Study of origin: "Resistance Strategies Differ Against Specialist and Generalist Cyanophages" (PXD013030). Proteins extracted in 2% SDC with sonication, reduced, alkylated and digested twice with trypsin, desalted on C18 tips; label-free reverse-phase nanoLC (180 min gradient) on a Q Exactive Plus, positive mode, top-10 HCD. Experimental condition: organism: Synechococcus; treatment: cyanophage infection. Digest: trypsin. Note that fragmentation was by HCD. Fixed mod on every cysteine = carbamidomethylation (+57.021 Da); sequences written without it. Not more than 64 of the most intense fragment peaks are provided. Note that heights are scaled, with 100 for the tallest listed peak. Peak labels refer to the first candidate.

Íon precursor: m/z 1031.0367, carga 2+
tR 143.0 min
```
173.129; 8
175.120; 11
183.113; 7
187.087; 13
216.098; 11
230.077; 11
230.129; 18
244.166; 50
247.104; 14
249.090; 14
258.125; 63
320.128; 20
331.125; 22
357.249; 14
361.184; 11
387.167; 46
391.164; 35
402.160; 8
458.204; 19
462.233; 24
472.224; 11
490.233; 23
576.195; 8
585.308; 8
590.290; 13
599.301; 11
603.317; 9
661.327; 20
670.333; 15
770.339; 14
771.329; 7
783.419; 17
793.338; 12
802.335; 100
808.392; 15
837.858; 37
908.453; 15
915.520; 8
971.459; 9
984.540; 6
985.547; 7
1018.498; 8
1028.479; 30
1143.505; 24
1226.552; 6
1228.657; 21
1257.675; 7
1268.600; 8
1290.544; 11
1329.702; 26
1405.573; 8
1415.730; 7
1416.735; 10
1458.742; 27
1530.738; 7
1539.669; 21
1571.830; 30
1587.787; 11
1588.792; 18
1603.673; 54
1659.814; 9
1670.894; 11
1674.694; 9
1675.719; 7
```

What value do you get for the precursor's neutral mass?
That works out to 2060.059 Da: (m/z − 1.00728) × 2.

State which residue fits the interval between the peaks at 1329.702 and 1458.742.
A difference of 129.040 is observed; it matches glutamate (E), residue mass 129.043.

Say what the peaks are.
y2 +PK at 244.166 | y3 +L at 357.249 | y9 at 915.520 | y12 +GQQ at 1228.657 | y13 +T at 1329.702 | y14 +E at 1458.742 | y15 +L at 1571.830 | y16 +V at 1670.894 | b2 +TM(+15.99) at 249.090 | b3 +A at 320.128 | b4 +A at 391.164 | b5 +V at 490.233 | b6 +L at 603.317 | b10 at 1018.498 | b5-H2O at 472.224 | b6-H2O at 585.308 | internal-QSD at 331.125

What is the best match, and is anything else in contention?
TM(+15.99)AAVLETGQQSDGSVLLPK
Match confidence: high, 99%
Also possible: nothing close

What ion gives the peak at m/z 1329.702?
m/z 1329.702 = y13; the last 13 residues (TGQQSDGSVLLPK), charge 1+.

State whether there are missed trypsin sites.
No missed cleavages.

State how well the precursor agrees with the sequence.
Theoretical m/z = 1031.0303, thus error = +6.2 ppm.